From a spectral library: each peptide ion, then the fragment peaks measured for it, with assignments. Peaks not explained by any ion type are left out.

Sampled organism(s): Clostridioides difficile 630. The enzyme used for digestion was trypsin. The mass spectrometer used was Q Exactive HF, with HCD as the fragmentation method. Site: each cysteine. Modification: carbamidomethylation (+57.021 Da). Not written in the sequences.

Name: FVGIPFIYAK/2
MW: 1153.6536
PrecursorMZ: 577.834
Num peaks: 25
120.081 100 imm F
129.102 8 y1-H2O+
130.086 4 y1-NH3+
136.076 3 imm Y
147.113 8 y1+
217.134 13 int. PF-CO
218.151 7 y2+
219.149 94 a2+
235.108 1 int. YA
245.129 30 int. PF
247.144 38 b2+
268.165 1 int. GIP
277.155 1 int. IY
304.166 46 b3+
358.213 29 int. IPF
369.712 2 y6++
381.214 26 y3+
415.233 6 int. GIPF
494.297 12 y4+
521.273 8 int. PFIY
592.313 7 int. PFIYA
641.364 3 y5+
738.419 62 y6+
908.523 23 y8+
1007.589 1 y9+
Confidence: 99%

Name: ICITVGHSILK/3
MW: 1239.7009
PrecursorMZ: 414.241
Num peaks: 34
110.072 12 imm H
129.103 15 y1-H2O+
130.087 14 y1-NH3+
133.043 15 imm C(cam)
147.113 22 y1+
167.094 2 int. GH-CO
173.129 31 int. TV-CO
183.113 6 int. TV-H2O
187.144 11 y3++
195.088 2 int. GH
197.129 2 int. IT-H2O
201.124 9 int. TV
215.139 8 int. IT
246.127 100 a2+
260.197 12 y2+
264.110 5 int. GHS-H2O
274.122 33 b2+
282.120 3 int. GHS
327.700 7 y6++
338.182 2 int. HSI
357.159 11 int. CIT-H2O
373.279 3 y3+
375.172 10 int. CIT
395.203 10 int. TVGH
427.760 9 y8++
460.313 15 y4+
564.316 2 y10++
597.371 8 y5+
654.395 43 y6+
735.454 2 y7-H2O+
753.464 23 y7+
836.500 5 y8-H2O+
854.510 51 y8+
868.440 2 b8+
Confidence: 99%

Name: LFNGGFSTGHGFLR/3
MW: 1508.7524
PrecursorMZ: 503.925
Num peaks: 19
110.071 3 imm H
120.081 100 imm F
172.072 12 int. NG
175.119 11 y1+
229.092 10 int. NGG
233.166 33 a2+
261.160 6 b2+
315.176 3 y5++
437.734 5 y8++
492.292 14 y4+
511.265 4 y9++
568.286 5 y11++
616.798 3 y12-NH3++
625.312 5 y12++
629.355 5 y5+
686.373 17 y6+
787.419 13 y7+
874.458 30 y8+
1021.515 4 y9+
Confidence: 99%

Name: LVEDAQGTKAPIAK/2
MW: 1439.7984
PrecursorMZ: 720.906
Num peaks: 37
129.102 36 y1-H2O+
130.086 24 y1-NH3+
147.113 39 y1+
185.165 100 a2+
187.073 3 int. DA
200.104 4 int. AQ
213.161 48 b2+
218.150 42 y2+
229.120 5 int. VE
245.076 4 int. ED
282.181 5 int. API
315.129 4 int. DAQ
331.235 5 y3+
342.204 3 b3+
344.143 4 int. VED
428.289 46 y4+
457.227 4 b4+
492.796 7 y10++
499.325 18 y5+
500.272 4 a5+
528.266 7 b5+
550.311 7 y11++
605.829 13 y12-H2O++
614.829 24 y12++
627.419 6 y6+
664.364 6 y13++
711.900 5 precursor-H2O++
728.467 6 y7+
785.491 59 y8+
896.529 18 y9-NH3+
913.548 13 y9+
942.488 3 b9+
984.587 19 y10+
995.510 7 b10-H2O+
1013.513 16 b10+
1099.608 21 y11+
1228.649 26 y12+
Confidence: 99%

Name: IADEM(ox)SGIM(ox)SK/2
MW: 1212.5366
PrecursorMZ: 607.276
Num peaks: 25
129.103 94 y1-H2O+
130.086 41 y1-NH3+
147.113 50 y1+
157.134 100 a2+
185.129 56 b2+
234.146 23 y2+
240.134 13 int. SGI-H2O
258.144 34 int. SGI
300.156 30 b3+
317.181 14 y3-CH4SO+
381.181 36 y3+
487.289 13 y5-CH4SO+
551.292 25 y5+
574.319 27 y6-CH4SO+
598.268 12 precursor-H2O++
598.768 28 precursor-NH3++
638.318 57 y6+
721.359 36 y7-CH4SO+
785.358 26 y7+
914.391 12 y8+
965.426 67 y9-CH4SO+
1029.422 53 y9+
1036.468 42 y10-CH4SO+
1067.448 24 b10+
1100.455 34 y10+
Confidence: 99%

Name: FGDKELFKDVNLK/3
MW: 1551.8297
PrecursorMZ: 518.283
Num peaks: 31
120.081 100 imm F
129.103 52 y1-H2O+
130.087 13 y1-NH3+
147.113 24 y1+
177.102 2 a2+
187.088 2 b2-H2O+
205.097 3 b2+
214.119 2 int. VN
244.129 2 int. DK
260.197 12 y2+
302.113 4 b3-H2O+
329.145 6 int. DVN
371.229 5 int. KEL
374.241 2 y3+
430.193 3 int. GDKE
448.219 2 b4+
473.309 7 y4+
540.775 2 b9++
559.250 2 b5-H2O+
577.263 5 b5+
588.337 15 y5+
617.362 8 y10++
662.353 2 a6+
674.879 2 y11++
690.344 12 b6+
703.383 13 y12++
716.439 8 y6+
837.412 5 b7+
863.502 8 y7+
976.571 6 y8+
1105.625 2 y9+
Confidence: 99%